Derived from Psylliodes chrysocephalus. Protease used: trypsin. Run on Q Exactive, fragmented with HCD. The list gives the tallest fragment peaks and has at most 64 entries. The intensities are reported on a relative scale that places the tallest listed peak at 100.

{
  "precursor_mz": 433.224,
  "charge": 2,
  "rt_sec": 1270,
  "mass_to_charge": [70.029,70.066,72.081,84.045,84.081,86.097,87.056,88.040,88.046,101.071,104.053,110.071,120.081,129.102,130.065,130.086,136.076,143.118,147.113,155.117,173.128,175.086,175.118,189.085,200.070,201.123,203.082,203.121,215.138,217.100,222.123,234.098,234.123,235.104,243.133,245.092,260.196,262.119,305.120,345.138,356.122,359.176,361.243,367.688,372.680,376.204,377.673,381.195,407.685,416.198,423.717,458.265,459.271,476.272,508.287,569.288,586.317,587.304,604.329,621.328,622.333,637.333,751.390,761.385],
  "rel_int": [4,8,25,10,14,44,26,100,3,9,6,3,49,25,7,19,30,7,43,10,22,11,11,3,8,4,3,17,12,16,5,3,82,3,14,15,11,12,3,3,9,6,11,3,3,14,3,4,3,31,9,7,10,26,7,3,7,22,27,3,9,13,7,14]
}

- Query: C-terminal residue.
  The residue is lysine (K).

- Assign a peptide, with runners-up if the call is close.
  NFQDTLK (99%)

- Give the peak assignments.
  147.113 y1+, 260.196 y2+, 361.243 y3+, 476.272 y4+, 604.329 y5+, 751.390 y6+, 376.204 y6++, 262.119 b2+, 129.102 y1-H2O+, 130.086 y1-NH3+, 458.265 y4-H2O+, 586.317 y5-H2O+, 587.304 y5-NH3+, 367.688 y6-NH3++, 245.092 b2-NH3+, 87.056 a1+, 234.123 a2+, 215.138 internal-TL, 345.138 internal-QDT, 84.045 immonium Q-NH3, 84.081 immonium K-NH3, 86.097 immonium L/I, 88.040 immonium D, 101.071 immonium Q, 120.081 immonium F

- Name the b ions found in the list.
  b2.

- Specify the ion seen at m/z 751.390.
  m/z 751.390 = y6+; the last 6 residues (FQDTLK), charge 1+.

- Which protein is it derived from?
  Cathepsin propeptide inhibitor domain-containing protein (PSYICH_LOCUS2552, A0A9P0CJI4), residues 49 to 55.